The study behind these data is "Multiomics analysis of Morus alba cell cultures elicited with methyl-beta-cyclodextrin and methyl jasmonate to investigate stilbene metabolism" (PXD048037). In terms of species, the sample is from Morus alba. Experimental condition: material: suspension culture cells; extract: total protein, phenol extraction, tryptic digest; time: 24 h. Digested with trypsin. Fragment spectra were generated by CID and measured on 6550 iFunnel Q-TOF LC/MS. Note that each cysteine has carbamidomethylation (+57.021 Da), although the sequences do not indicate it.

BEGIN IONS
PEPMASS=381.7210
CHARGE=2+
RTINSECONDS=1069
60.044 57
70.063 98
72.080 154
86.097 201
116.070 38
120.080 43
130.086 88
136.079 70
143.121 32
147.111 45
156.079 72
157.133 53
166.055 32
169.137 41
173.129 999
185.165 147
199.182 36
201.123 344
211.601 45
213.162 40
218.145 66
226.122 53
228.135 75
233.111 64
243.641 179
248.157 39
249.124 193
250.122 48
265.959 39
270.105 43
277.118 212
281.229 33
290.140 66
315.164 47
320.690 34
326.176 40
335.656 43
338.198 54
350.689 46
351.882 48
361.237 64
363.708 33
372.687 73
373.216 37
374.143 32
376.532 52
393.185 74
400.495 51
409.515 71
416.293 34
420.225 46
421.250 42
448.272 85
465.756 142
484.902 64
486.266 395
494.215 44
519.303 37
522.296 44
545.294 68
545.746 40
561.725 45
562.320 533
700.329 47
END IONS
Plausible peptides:
1) SLNSLTK: 90%
Modifications: none
Molecular formula: C32H59N9O12
Calculated mass: 761.4283 Da
Precursor mass error: -1.1 ppm
Share of listed intensity explained: 42%
Neutral mass: 761.427 Da
Stretches of unproven order: none
Peak annotations: 60.044 -> a1, 86.097 -> imm(L/I), 130.086 -> y1-NH3, 147.111 -> y1, 173.129 -> a2, 201.123 -> b2, 248.157 -> y2, 315.164 -> b3, 338.198 -> y6²⁺, 361.237 -> y3, 448.272 -> y4, 545.294 -> y5-NH3, 562.320 -> y5